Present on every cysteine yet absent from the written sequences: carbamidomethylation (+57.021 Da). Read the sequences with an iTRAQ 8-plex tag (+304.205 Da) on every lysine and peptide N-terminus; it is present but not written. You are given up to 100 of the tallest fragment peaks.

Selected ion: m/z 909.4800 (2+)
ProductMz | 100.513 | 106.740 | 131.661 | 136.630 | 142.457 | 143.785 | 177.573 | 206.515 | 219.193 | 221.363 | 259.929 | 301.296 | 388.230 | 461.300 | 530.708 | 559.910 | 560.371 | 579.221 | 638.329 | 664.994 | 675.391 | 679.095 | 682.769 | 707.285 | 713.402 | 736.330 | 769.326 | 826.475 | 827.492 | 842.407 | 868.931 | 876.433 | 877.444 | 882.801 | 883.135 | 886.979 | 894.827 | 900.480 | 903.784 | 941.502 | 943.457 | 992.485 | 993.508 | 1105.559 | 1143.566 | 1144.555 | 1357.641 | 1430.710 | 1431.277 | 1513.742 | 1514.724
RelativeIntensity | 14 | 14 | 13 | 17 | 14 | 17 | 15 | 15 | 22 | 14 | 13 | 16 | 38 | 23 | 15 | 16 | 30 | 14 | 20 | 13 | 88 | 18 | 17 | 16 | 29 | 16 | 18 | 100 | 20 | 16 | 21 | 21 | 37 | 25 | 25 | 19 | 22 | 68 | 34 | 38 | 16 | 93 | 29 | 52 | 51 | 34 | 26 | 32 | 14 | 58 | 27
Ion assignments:
- y3 +VNR, 388.230
- y6 +PLN(deam), 713.402
- y7 +L, 826.475
- y8 +D, 941.502
- y10 +SD, 1143.566
- y12 +VD, 1357.641
- b2 +GV, 461.300
- b3 +V, 560.371
- b4 +D, 675.391
- b6 +SD, 877.444
- b7 +D, 992.485
- b8 +L, 1105.559
- b11 +PLN(deam), 1430.710
- precursor-H2O 2+, 900.480
Candidate sequences:
* GVVDSDDLPLN(deam)VNR [very strong]
Elemental formula: C70[13C]7H128N21[15N]O28; Calculated mass: 1816.9474 Da; Precursor error: -1.1 ppm; Protein: Heat shock protein 90 (PTTT1_LOCUS36965, A0A8J9SS28); Position in protein: 382-395; Protein's organism: Phaeodactylum tricornutum; Neutral mass: 1816.945 Da; Order not fixed by the main ion series: G1-V2, S5-D6, P9-N11, V12-R14

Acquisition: The sample was sourced from Phaeodactylum tricornutum. The sample: material: cells. Proteolysis was carried out with trypsin. What were the spectra measured on? LTQ Orbitrap Velos.